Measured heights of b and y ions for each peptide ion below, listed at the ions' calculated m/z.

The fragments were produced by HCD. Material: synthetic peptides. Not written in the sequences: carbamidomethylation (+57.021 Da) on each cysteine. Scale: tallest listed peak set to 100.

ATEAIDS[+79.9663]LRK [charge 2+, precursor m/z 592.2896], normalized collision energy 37
{147.113, 70} y(1)
{173.092, 100} b(2)
{302.135, 82} b(3)
{303.214, 15} y(2)
{373.172, 29} b(4)
{416.298, 38} y(3)
{882.444, 18} y(7)

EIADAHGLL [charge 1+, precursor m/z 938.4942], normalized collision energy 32
{243.134, 6} b(2)
{302.207, 2} y(3)
{314.171, 2} b(3)
{429.198, 14} b(4)
{439.266, 91} y(4)
{500.235, 17} b(5)
{510.303, 27} y(5)
{625.330, 14} y(6)
{637.294, 60} b(6)
{694.315, 100} b(7)
{696.367, 15} y(7)
{807.400, 54} b(8)
{809.452, 3} y(8)

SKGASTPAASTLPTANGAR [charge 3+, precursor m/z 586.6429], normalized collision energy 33
{175.119, 5} y(1)
{216.134, 3} b(2)
{315.166, 2} b(7)++
{343.683, 14} y(7)++
{350.685, 3} b(8)++
{386.203, 5} b(9)++
{400.225, 2} y(8)++
{417.220, 2} y(4)
{488.258, 7} y(5)
{532.273, 6} b(6)
{589.305, 9} y(6)
{664.352, 2} y(14)++
{686.358, 100} y(7)
{700.362, 8} b(8)
{743.386, 10} y(16)++
{771.400, 8} b(9)
{799.442, 6} y(8)
{858.432, 2} b(10)
{900.490, 2} y(9)
{959.479, 7} b(11)
{987.522, 2} y(10)
{1072.563, 4} b(12)

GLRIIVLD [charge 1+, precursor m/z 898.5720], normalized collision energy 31
{171.113, 7} b(2)
{327.214, 28} b(3)
{440.298, 11} b(4)
{553.382, 16} b(5)
{652.450, 37} b(6)
{765.535, 100} b(7)

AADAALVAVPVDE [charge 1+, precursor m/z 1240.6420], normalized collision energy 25
{258.108, 2} b(3)
{329.146, 4} b(4)
{400.183, 13} b(5)
{459.209, 27} y(4)
{513.267, 30} b(6)
{558.277, 10} y(5)
{612.335, 52} b(7)
{629.314, 1} y(6)
{683.372, 100} b(8)
{728.383, 1} y(7)
{782.441, 31} b(9)

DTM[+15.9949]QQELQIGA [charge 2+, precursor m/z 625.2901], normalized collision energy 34
{147.076, 62} y(2)
{217.082, 10} b(2)
{260.160, 45} y(3)
{364.117, 21} b(3)
{388.219, 6} y(4)
{492.176, 27} b(4)
{620.234, 46} b(5)
{749.277, 100} b(6)
{862.361, 28} b(7)
{990.420, 12} b(8)

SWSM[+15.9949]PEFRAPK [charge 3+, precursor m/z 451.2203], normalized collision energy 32
{147.113, 4} y(1)
{244.166, 6} y(2)
{274.119, 22} b(2)
{309.690, 3} y(5)++
{315.203, 2} y(3)
{361.151, 1} b(3)
{422.737, 77} y(7)++
{471.304, 4} y(4)
{496.255, 8} y(8)++
{539.771, 16} y(9)++
{618.372, 24} y(5)
{747.415, 10} y(6)
{844.468, 100} y(7)

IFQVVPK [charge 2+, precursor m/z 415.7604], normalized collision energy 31
{147.113, 35} y(1)
{244.166, 100} y(2)
{261.160, 27} b(2)
{343.234, 21} y(3)
{359.218, 5} y(6)++
{389.218, 4} b(3)
{442.302, 13} y(4)
{488.287, 3} b(4)
{570.361, 32} y(5)
{717.429, 46} y(6)

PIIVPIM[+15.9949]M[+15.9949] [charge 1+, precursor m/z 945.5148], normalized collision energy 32
{166.053, 2} y(1)
{211.144, 34} b(2)
{313.089, 38} y(2)
{324.228, 51} b(3)
{423.297, 12} b(4)
{426.173, 4} y(3)
{520.349, 7} b(5)
{523.225, 100} y(4)
{622.294, 11} y(5)
{633.433, 3} b(6)
{780.469, 2} b(7)

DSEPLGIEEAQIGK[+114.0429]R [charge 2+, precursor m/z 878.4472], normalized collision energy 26
{175.119, 5} y(1)
{203.066, 1} b(2)
{332.109, 3} b(3)
{417.257, 3} y(2)
{429.162, 5} b(4)
{474.278, 12} y(3)
{542.246, 4} b(5)
{587.362, 7} y(4)
{599.267, 6} b(6)
{607.828, 4} y(10)++
{712.351, 11} b(7)
{712.896, 100} y(12)++
{715.421, 5} y(5)
{777.418, 4} y(13)++
{786.458, 8} y(6)
{820.934, 5} y(14)++
{841.394, 2} b(8)
{915.501, 10} y(7)
{970.436, 2} b(9)
{1041.474, 3} b(10)
{1044.543, 38} y(8)
{1157.627, 10} y(9)
{1169.532, 3} b(11)
{1214.649, 23} y(10)
{1282.616, 4} b(12)
{1327.733, 4} y(11)
{1424.786, 10} y(12)

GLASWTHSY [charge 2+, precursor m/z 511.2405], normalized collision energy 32
{171.113, 100} b(2)
{182.081, 38} y(1)
{242.150, 21} b(3)
{269.113, 7} y(2)
{329.182, 3} b(4)
{347.153, 6} y(5)++
{390.669, 2} y(6)++
{406.172, 67} y(3)
{507.220, 45} y(4)
{693.299, 27} y(5)
{780.331, 47} y(6)
{851.368, 68} y(7)

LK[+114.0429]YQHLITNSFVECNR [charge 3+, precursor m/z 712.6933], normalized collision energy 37
{175.119, 29} y(1)
{289.162, 11} y(2)
{356.229, 10} b(2)
{392.709, 34} b(5)++
{449.193, 49} y(3)
{449.251, 13} b(6)++
{505.793, 2} b(7)++
{519.293, 8} b(3)
{556.317, 3} b(8)++
{578.235, 87} y(4)
{613.338, 3} b(9)++
{647.351, 19} b(4)
{677.304, 100} y(5)
{784.410, 51} b(5)
{824.372, 53} y(6)
{897.494, 30} b(6)
{911.404, 45} y(7)
{1010.578, 8} b(7)
{1025.447, 37} y(8)
{1126.495, 63} y(9)
{1239.579, 28} y(10)
{1352.663, 12} y(11)

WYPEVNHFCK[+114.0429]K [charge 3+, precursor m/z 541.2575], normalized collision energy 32
{147.113, 6} y(1)
{350.150, 5} b(2)
{389.251, 6} y(2)
{417.208, 4} y(5)++
{474.229, 4} y(6)++
{523.764, 10} y(7)++
{549.281, 16} y(3)
{588.285, 10} y(8)++
{636.811, 100} y(9)++
{696.350, 17} y(4)
{718.343, 11} y(10)++
{833.409, 12} y(5)
{947.452, 12} y(6)
{1046.520, 8} y(7)
{1175.563, 4} y(8)